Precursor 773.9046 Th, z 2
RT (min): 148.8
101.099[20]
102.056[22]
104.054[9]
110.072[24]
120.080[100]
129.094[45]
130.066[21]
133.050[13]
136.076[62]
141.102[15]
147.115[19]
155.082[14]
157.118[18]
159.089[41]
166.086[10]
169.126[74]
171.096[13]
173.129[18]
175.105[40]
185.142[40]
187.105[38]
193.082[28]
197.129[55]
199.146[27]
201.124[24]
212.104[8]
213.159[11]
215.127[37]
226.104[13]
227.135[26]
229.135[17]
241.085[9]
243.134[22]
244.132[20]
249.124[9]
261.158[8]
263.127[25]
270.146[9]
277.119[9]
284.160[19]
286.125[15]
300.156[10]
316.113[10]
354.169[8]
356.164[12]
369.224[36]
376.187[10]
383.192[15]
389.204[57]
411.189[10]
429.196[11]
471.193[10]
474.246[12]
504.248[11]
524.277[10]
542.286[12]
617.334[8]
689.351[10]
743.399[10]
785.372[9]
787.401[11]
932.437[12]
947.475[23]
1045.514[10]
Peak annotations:
193.08: y2 +SS
389.20: y4 +PV
316.11: b3 +EEG
429.20: b4 +L
542.29: b5 +I
1045.51: b9
241.09: b2-18
411.19: b4-18
524.28: b5-18
102.06: a1
284.16: int. PVS
300.16: int. EGL
376.19: int. LFD
504.25: int. LFDQ
120.08: Imm-F
Candidate: EEGLILFDQIPVSS
Confidence: moderate
Other candidates: none close
Measured neutral mass: 1545.795 Da

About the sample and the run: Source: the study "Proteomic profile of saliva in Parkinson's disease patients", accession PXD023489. Derived from Homo sapiens. Sample details: material: saliva. Protease: trypsin. Run on Q Exactive.